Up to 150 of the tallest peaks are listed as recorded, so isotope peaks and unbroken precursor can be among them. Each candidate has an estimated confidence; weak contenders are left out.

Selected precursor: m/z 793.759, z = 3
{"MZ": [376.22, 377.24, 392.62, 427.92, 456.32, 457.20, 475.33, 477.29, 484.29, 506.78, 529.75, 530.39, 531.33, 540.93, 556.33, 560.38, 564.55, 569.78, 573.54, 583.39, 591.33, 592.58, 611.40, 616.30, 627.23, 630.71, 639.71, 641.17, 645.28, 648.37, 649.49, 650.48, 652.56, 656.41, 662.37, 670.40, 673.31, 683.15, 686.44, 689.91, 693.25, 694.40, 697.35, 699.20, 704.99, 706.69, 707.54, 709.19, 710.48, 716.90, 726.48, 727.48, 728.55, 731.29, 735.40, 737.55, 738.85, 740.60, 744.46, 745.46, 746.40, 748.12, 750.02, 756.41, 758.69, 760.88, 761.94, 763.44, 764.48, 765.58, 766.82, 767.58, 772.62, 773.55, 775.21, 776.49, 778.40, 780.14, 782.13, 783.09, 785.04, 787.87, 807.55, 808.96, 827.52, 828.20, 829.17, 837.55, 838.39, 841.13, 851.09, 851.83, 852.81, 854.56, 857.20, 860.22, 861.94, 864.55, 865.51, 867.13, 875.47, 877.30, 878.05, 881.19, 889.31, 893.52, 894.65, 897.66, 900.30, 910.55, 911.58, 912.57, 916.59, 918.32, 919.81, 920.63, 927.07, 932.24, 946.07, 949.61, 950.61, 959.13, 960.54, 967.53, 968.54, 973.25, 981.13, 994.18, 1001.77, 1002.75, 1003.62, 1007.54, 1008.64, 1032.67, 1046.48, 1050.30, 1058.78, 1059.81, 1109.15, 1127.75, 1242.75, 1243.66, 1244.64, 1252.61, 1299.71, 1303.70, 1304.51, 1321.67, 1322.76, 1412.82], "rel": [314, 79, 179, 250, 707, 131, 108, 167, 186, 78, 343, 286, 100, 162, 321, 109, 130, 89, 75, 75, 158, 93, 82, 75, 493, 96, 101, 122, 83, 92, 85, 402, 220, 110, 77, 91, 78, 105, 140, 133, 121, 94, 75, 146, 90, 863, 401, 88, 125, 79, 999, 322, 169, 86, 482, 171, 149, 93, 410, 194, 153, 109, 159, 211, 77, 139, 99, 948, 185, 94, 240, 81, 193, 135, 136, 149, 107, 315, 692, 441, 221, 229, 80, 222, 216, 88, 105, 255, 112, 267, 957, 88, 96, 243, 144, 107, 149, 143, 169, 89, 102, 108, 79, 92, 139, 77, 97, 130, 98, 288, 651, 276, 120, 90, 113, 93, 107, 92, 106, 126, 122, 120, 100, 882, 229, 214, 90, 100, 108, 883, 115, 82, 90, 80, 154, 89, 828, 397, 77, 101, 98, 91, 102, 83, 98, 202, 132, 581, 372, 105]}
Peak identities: 376.22 is y1+ | 477.29 is y2+ | 529.75 is b9++ | 650.48 is b11++ | 662.37 is y9++ | 706.69 is b12++ | 726.48 is b6+ | 727.48 is b6+ 13C | 763.44 is b13++ | 827.52 is y12++ | 854.56 is y5+ | 967.53 is y6+ | 968.54 is y6+ 13C | 1002.75 is b17++ | 1299.71 is b11+ | 1412.82 is b12+
Best candidate: [TMT6plex]-GAPEAADTDLEILTFETK[TMT6plex] [strong]
Monoisotopic mass: 2378.2623 Da; Bonds covered: 7 of 17; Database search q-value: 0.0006; Neutral mass: 2378.255 Da; Cleavage: one end was not made by the enzyme; Stretches of unproven order: G1-A6, D7-D9, L10-E11, T14-E16

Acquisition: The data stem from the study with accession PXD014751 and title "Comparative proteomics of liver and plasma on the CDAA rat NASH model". The sample was prepared from Rattus norvegicus. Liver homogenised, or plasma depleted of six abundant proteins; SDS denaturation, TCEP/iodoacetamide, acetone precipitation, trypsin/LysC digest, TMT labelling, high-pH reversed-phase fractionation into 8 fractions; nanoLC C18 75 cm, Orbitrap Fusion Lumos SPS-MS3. Proteolytic enzyme: trypsin. Recorded with CID fragmentation (instrument: Orbitrap Fusion Lumos). Fragment tolerance: 0.5 m/z.